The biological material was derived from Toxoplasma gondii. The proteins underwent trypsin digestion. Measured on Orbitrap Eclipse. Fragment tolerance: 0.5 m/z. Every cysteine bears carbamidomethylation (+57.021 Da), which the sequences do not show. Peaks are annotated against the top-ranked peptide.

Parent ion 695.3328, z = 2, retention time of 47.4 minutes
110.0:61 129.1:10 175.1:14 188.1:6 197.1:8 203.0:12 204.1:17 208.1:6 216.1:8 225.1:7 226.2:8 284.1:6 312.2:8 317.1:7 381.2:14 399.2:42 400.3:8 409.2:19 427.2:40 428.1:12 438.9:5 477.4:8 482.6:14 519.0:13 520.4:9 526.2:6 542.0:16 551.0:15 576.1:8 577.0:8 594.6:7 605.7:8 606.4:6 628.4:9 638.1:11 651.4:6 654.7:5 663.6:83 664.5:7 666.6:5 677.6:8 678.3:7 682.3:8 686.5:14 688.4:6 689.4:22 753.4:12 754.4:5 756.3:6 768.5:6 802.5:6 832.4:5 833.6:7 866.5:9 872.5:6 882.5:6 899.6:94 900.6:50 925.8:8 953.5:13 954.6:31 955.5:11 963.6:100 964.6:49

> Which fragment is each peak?
526.2 [y4], 753.4 [y7 +GGL], 866.5 [y8 +L], 963.6 [y9 +P], 482.6 [y9(2+)], 551.0 [y10(2+) +H], 638.1 [y12(2+) +SS], 203.0 [b2 +DS], 427.2 [b4 +SH], 409.2 [b4-18], 399.2 [a4], 175.1 [y1 or a2], 686.5 [p-18(2+)], 110.0 [Imm-H], 428.1 [b4 M+1], 754.4 [y7 M+1], 964.6 [y9 M+1]

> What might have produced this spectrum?
1. DSSHPLGGLM[Oxidation]GFR (99%)

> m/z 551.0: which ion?
That's y10(2+) at m/z 551.0, in other words the last 10 residues (HPLGGLMGFR), charge 2+.

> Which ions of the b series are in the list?
b2 and b4.